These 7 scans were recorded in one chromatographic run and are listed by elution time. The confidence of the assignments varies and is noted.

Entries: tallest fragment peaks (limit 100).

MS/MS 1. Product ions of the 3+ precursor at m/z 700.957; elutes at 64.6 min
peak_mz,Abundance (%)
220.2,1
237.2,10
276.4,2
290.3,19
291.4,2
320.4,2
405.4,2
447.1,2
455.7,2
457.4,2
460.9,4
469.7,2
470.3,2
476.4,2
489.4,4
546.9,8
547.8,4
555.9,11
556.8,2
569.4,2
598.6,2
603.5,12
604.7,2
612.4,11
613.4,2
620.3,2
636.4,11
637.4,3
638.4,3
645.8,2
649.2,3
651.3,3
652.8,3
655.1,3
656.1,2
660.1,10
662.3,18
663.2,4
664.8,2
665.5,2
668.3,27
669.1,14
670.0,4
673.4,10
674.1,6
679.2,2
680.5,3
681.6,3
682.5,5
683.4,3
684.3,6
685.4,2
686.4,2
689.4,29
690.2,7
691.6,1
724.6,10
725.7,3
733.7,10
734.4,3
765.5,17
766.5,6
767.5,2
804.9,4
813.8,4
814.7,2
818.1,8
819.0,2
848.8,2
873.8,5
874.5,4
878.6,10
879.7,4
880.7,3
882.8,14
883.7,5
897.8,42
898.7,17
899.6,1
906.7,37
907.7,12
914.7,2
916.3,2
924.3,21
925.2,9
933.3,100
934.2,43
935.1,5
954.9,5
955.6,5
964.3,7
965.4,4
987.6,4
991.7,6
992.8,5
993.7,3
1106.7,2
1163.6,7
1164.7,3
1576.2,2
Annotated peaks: 290.3 y2 +DR | 476.4 y4 +AD | 636.4 y5 +C(cam) | 765.5 y6 +E | 878.6 y7 +L | 991.7 y8 +L | 1163.6 y10 +GD | 818.1 y13++ +C(cam)C(pam)H | 882.8 y14++ +E | 933.3 y15++ +T | 668.3 y16+++ +H | 237.2 b2 +VH | 555.9 b9++ | 612.4 b10++ +L | 733.7 b12++ +LE | 906.7 b15++ +C(cam)AD | 924.3 y15-H2O++ | 546.9 b9-H2O++ | 603.5 b10-H2O++ | 660.1 b11-H2O++ | 724.6 b12-H2O++ | 897.8 b15-H2O++ | 637.4 y5 M+1 | 766.5 y6 M+1 | 879.7 y7 M+1 | 992.8 y8 M+1 | 1164.7 y10 M+1
Shortlist: {"VHTEC(cam)C(pam)HGDLLEC(cam)ADDR": "medium, 70%"}

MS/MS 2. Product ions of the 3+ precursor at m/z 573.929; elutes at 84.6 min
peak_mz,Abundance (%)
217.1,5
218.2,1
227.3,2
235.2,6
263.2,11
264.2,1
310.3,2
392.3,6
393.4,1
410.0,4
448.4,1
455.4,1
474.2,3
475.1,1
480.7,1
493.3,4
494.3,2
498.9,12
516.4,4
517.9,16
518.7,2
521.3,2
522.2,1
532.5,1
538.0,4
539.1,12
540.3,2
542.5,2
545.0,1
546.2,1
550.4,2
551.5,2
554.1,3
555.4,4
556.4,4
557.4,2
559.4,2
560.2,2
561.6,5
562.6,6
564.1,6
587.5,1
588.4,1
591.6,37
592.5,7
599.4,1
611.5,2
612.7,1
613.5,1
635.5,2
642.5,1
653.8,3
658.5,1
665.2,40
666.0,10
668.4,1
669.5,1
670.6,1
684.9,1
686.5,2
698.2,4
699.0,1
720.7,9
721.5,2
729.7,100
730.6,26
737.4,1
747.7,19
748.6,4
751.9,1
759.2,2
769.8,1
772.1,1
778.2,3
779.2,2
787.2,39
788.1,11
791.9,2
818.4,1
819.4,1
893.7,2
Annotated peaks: nothing assigned
Shortlist: unknown

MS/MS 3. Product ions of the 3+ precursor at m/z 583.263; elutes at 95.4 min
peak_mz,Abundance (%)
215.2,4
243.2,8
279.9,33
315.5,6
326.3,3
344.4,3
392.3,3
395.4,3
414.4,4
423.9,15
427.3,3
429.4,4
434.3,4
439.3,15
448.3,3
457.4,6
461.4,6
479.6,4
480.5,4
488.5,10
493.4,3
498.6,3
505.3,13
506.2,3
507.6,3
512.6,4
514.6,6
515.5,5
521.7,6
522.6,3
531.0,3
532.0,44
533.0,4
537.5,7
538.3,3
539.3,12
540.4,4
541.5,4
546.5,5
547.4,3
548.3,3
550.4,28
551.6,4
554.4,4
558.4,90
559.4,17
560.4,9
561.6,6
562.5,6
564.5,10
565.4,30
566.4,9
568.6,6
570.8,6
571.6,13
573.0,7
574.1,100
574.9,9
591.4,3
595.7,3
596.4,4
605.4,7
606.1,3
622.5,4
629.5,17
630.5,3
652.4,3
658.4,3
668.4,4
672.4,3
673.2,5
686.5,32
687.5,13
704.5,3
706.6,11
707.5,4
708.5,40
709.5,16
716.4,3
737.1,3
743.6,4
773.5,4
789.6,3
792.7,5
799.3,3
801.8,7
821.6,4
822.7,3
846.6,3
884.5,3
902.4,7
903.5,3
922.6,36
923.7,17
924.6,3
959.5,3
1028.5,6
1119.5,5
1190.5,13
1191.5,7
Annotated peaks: 461.4 y4 | 558.4 y5 +P | 279.9 y5++ | 629.5 y6 +A | 423.9 y8++ +GC(cam) | 488.5 y9++ +E | 532.0 y10++ +S | 605.4 y11++ +F | 392.3 b3 +FDE | 539.3 b4 +F | 686.5 b5 +F | 902.4 b7 +SE | 959.5 b8 +G | 1119.5 b9 +C(cam) | 1190.5 b10 +A | 559.4 y5 M+1 | 630.5 y6 M+1 | 687.5 b5 M+1 | 903.5 b7 M+1 | 1191.5 b10 M+1
Shortlist: {"FDEFFSEGC(cam)APGSK(ac)K": "fairly high, 85%"}
Organism: Homo sapiens
Order taken from the database: F1-E3, G12-K15

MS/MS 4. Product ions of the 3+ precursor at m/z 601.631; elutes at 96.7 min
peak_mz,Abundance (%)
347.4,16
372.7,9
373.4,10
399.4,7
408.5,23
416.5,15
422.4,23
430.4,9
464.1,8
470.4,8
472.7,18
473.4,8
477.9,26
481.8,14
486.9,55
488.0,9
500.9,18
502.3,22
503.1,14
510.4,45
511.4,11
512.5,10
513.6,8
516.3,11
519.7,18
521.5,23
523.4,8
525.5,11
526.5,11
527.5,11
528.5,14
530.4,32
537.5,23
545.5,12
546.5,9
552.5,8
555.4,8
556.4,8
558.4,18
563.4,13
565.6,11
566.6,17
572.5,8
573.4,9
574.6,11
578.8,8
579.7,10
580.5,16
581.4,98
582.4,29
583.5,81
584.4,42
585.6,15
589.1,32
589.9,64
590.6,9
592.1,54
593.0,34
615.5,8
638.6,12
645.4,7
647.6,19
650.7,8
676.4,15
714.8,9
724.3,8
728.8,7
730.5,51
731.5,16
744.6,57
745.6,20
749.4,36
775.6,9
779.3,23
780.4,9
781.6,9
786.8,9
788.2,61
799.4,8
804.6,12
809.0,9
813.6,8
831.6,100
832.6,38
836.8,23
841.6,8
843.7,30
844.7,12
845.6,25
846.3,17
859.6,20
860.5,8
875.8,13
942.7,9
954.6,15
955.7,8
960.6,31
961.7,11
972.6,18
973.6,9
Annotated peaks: 347.4 y3 +SLK | 510.4 y4 +Y | 581.4 y5 +A | 744.6 y6 +Y | 831.6 y7 +S | 416.5 y7++ | 960.6 y8 +E | 537.5 y9++ +L | 788.2 y13++ | 845.6 y14++ +D | 730.5 b6 | 843.7 b7 +L | 422.4 b7++ | 972.6 b8 +E | 486.9 b8++ | 530.4 b9++ +S | 647.6 b11++ +YA | 650.7 y11-H2O++ | 583.5 b5-H2O | 511.4 y4 M+1 | 582.4 y5 M+1 | 731.5 b6 M+1 | 745.6 y6 M+1 | 832.6 y7 M+1 | 844.7 b7 M+1 | 961.7 y8 M+1 | 973.6 b8 M+1
Shortlist: {"IDTRN(deam)ELESYAYSLK": "fairly high, 85%"}
Organism: Homo sapiens
Order taken from the database: T3-E6, S13-K15

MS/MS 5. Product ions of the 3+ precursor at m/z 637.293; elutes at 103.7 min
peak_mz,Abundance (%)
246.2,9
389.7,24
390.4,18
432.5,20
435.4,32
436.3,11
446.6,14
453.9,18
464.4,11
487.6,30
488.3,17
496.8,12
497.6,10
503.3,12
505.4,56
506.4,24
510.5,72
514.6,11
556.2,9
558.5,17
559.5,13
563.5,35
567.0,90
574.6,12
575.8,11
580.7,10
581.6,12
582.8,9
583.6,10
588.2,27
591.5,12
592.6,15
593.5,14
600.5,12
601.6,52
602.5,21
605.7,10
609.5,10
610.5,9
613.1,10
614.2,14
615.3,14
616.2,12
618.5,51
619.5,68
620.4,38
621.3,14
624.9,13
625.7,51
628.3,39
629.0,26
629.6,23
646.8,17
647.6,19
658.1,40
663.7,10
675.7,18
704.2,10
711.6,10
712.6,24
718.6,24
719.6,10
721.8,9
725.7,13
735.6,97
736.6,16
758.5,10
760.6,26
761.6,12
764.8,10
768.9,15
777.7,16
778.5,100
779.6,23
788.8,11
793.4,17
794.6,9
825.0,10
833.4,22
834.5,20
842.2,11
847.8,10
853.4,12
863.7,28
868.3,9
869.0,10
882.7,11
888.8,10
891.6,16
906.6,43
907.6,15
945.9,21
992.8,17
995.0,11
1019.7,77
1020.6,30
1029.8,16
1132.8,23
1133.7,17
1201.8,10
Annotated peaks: 390.4 y3 +NTR | 505.4 y4 +D | 618.5 y5 +L | 778.5 y6 +C(cam) | 891.6 y7 +L | 446.6 y7++ | 453.9 b7++ | 1019.7 b8 +L | 510.5 b8++ | 1132.8 b9 +L | 567.0 b9++ | 646.8 b10++ +C(cam) | 600.5 y5-H2O | 506.4 y4 M+1 | 779.6 y6 M+1 | 1020.6 b8 M+1
Shortlist: {"(fo)-ADRDQYELLC(cam)LDNTR": "low, 55%"}

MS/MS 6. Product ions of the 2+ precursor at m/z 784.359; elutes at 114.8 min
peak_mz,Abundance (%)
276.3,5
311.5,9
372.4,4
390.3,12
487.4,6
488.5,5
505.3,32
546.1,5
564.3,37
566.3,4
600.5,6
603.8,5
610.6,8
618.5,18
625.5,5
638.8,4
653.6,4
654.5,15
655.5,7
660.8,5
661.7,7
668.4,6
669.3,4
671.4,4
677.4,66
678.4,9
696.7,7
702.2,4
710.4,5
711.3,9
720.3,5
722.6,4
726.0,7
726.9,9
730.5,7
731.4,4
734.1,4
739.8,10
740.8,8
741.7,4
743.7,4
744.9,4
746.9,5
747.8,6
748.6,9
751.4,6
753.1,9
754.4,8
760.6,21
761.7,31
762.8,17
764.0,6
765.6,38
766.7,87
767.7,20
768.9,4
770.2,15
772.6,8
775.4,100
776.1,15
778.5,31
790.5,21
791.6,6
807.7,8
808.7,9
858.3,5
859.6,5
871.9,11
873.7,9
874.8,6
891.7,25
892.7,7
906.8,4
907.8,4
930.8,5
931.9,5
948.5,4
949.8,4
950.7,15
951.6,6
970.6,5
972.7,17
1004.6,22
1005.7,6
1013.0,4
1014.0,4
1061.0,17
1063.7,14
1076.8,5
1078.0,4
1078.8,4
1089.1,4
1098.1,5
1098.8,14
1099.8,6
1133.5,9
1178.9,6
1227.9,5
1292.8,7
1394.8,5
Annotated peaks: 276.3 y2 +TR | 390.3 y3 +N | 505.3 y4 +D | 618.5 y5 +L | 778.5 y6 +C(cam) | 891.7 y7 +L | 1004.6 y8 +L | 1133.5 y9 +E | 564.3 b4 | 677.4 b5 +L | 790.5 b6 +L | 950.7 b7 +C(cam) | 1063.7 b8 +L | 1292.8 b10 +DN | 372.4 y3-H2O | 487.4 y4-H2O | 600.5 y5-H2O | 772.6 b6-H2O | 775.4 precursor-H2O++ | 678.4 b5 M+1 | 791.6 b6 M+1 | 892.7 y7 M+1 | 951.6 b7 M+1 | 1005.7 y8 M+1
Shortlist: {"(fo)-DQYELLC(cam)LDNTR": "fairly high, 90%"}
Organism: Homo sapiens
Order taken from the database: D1-Y3, T11-R12

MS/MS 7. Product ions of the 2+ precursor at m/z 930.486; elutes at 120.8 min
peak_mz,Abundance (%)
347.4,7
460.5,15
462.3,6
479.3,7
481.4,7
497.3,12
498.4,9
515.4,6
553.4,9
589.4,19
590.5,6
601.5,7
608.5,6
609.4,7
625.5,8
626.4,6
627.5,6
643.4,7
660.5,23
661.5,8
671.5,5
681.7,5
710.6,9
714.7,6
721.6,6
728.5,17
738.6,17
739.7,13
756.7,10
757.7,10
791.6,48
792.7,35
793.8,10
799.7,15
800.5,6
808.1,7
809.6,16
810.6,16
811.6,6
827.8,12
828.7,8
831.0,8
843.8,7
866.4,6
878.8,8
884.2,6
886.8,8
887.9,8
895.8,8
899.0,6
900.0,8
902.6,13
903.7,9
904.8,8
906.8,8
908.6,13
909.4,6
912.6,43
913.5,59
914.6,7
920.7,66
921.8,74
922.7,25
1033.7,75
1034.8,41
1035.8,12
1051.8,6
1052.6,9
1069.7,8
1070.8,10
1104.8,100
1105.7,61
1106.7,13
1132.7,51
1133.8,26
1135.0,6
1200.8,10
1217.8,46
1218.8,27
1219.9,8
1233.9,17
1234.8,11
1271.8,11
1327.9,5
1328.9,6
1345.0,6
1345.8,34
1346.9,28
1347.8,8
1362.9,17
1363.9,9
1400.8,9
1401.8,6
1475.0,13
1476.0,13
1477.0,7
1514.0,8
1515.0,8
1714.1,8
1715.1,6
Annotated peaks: 347.4 y3 +TAR | 460.5 y4 +L | 589.4 y5 +E | 660.5 y6 +A | 791.6 y7 +M | 920.7 y8 +E | 1033.7 y9 +L | 1104.8 y10 +A | 1217.8 y11 +L | 609.4 y11++ | 1345.8 y12 +Q | 1475.0 y13 +E | 515.4 b4 | 643.4 b5 +Q | 756.7 b6 +L | 1069.7 b9 +ALE | 1271.8 b11 +MA | 1400.8 b12 +E | 1514.0 b13 +L | 757.7 b13++ | 808.1 b14++ +T | 902.6 y8-H2O | 1327.9 y12-H2O | 1328.9 y12-NH3 | 497.3 b4-H2O | 625.5 b5-H2O | 738.6 b6-H2O | 809.6 b7-H2O | 810.6 b7-NH3 | 1051.8 b9-H2O | 1052.6 b9-NH3 | 728.5 a6 | 1200.8 b10 or y11-NH3 | 921.8 precursor-H2O++ | 590.5 y5 M+1 | 661.5 y6 M+1 | 811.6 b7-NH3 M+1 | 903.7 y8-H2O M+1 | 1034.8 y9 M+1 | 1105.7 y10 M+1 | 1218.8 y11 M+1 | 1346.9 y12 M+1 | 1401.8 b12 M+1 | 1476.0 y13 M+1 | 1515.0 b13 M+1
Shortlist: {"(fo)-KTQEQLALEMAELTAR": "low, 60%", "KT(fo)QEQLALEMAELTAR": "very low, 15%", "K(fo)TQEQLALEMAELTAR": "very low, 10%"}
The fragments leave the site open.
Organism: Homo sapiens

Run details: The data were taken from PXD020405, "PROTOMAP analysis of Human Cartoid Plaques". Taxonomy: Homo sapiens. 100 µg protein extract separated on 10% SDS-PAGE; each lane cut into 22 bands, in-gel trypsin digestion; label-free LC-MS/MS on LTQ or LTQ Orbitrap Velos. Experimental condition: material: carotid atherosclerotic plaque tissue; clinical group: carotid atherosclerosis; method: SDS-PAGE in-gel tryptic digest, label-free LC-MS/MS; fraction: gel band 7. The sample was digested using trypsin. For these spectra the fragmentation method was CID. Low-resolution MS/MS; allow 0.5 m/z on fragment masses.